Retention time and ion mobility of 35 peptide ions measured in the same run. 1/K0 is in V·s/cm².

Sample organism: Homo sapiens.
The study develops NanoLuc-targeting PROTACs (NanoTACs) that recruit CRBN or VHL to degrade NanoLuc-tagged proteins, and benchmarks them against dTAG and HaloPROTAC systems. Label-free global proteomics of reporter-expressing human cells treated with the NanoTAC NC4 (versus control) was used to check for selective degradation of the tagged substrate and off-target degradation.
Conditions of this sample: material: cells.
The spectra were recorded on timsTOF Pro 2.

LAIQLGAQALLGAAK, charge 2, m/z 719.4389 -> 1/K0 1.050, RT 95.7 min
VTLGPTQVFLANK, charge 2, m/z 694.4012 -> 1/K0 0.970, RT 82.5 min
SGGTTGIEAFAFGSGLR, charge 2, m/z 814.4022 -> 1/K0 1.007, RT 92.8 min
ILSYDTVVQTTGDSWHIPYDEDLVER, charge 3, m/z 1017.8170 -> 1/K0 1.046, RT 102.3 min
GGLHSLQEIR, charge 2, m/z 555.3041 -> 1/K0 0.873, RT 58.2 min
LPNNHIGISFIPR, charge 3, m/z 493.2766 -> 1/K0 0.749, RT 76.1 min
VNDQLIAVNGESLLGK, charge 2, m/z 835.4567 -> 1/K0 1.091, RT 89.0 min
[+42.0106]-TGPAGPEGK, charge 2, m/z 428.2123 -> 1/K0 0.765, RT 35.5 min
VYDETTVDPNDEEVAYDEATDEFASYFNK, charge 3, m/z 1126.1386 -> 1/K0 1.070, RT 108.2 min
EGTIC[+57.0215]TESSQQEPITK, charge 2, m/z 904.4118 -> 1/K0 1.079, RT 45.8 min
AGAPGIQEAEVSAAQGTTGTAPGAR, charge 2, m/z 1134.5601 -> 1/K0 1.185, RT 64.8 min
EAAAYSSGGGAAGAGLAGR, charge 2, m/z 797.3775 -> 1/K0 1.005, RT 46.5 min
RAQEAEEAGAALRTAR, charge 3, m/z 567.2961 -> 1/K0 0.860, RT 39.6 min
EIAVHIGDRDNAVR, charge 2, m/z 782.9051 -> 1/K0 1.001, RT 45.7 min
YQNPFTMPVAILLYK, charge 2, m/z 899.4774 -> 1/K0 1.099, RT 111.7 min
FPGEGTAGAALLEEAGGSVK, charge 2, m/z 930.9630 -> 1/K0 1.130, RT 91.2 min
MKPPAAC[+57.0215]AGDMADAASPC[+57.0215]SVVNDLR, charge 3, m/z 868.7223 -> 1/K0 0.974, RT 85.0 min
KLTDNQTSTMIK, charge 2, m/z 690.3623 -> 1/K0 0.961, RT 39.5 min
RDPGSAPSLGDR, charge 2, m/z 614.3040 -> 1/K0 0.884, RT 34.6 min
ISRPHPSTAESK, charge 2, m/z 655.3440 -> 1/K0 0.921, RT 11.4 min
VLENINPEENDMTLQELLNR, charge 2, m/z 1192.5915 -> 1/K0 1.250, RT 101.4 min
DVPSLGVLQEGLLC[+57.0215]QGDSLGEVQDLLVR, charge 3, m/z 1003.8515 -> 1/K0 1.040, RT 115.4 min
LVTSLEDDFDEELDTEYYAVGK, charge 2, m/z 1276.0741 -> 1/K0 1.291, RT 105.8 min
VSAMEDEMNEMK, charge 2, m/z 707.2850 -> 1/K0 0.954, RT 59.3 min
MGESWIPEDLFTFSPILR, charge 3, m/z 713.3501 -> 1/K0 0.922, RT 116.9 min
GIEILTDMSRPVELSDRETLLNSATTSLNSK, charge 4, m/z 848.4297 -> 1/K0 1.046, RT 99.1 min
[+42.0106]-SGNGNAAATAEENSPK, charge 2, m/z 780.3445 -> 1/K0 1.057, RT 42.7 min
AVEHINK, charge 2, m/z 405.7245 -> 1/K0 0.751, RT 11.1 min
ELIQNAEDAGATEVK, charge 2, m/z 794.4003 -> 1/K0 1.019, RT 60.9 min
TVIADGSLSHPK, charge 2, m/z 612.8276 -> 1/K0 0.924, RT 39.6 min
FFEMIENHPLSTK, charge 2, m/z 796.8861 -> 1/K0 1.058, RT 75.9 min
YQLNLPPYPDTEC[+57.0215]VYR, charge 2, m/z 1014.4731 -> 1/K0 1.148, RT 91.4 min
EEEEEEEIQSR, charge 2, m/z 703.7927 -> 1/K0 0.913, RT 39.0 min
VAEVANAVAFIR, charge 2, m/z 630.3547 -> 1/K0 0.912, RT 81.2 min
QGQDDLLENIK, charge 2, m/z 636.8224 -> 1/K0 0.929, RT 66.7 min